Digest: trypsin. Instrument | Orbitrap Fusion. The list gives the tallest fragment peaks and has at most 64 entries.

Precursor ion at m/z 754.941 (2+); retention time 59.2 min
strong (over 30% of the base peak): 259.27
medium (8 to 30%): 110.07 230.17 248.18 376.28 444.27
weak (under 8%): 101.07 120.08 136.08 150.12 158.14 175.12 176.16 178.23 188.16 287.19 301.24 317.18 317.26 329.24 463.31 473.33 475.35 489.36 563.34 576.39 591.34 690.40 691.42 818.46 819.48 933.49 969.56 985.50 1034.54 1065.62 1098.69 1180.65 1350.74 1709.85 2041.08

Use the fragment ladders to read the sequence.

The precursor's neutral mass is 1507.867 Da, given m/z 754.941 and charge 2+.

y series, read from the C-terminus, starting from water plus a proton (19.018):
y1 376.28: +357.26 = K(+229.16)
y2 475.35: +99.07 = V
y3 576.39: +101.04 = T
y4 691.42: +115.03 = D
y5 819.48: +128.06 = Q
y7 1065.62: +246.14 = possibly F + V (order not shown)
y8 1180.65: +115.03 = a gap consistent with D
From: last y ion; to: whole peptide (MH+); difference: 328.22 = V with the terminal +229.16

b series, N-terminal end first, starting from the mass of a proton (1.007):
b1 329.24: +328.23 = V with the terminal +229.16
b2 444.27: +115.03 = a gap consistent with D
b3 591.34: +147.07 = F
b4 690.40: +99.06 = V
b5 818.46: +128.06 = Q
b6 933.49: +115.03 = D
b7 1034.54: +101.05 = T
Last b -> MH+ - H2O (whole peptide): 456.32 = possibly K(+229.16) + V (order not shown)

So far the sequence reads (tmt)-V<gap 115.03>FVQDTVK(tmt), with masses in place of the unread parts.

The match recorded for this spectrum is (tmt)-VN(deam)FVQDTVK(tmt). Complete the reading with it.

- N(deam): calculated 115.027, observed 115.03
The whole peptide comes to 1507.865 Da, against 1507.867 measured.

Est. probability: 99%
Peak annotations:
| m/z | ion |
|---|---|
| 376.28 | y1 |
| 475.35 | y2 |
| 576.39 | y3 |
| 691.42 | y4 |
| 819.48 | y5 |
| 1065.62 | y7 |
| 1180.65 | y8 |
| 329.24 | b1 |
| 444.27 | b2 |
| 591.34 | b3 |
| 690.40 | b4 |
| 818.46 | b5 |
| 933.49 | b6 |
| 1034.54 | b7 |
| 301.24 | a1 |
| 563.34 | a3 |
| 101.07 | Imm-Q |
| 120.08 | Imm-F |
| 230.17 | intact tag |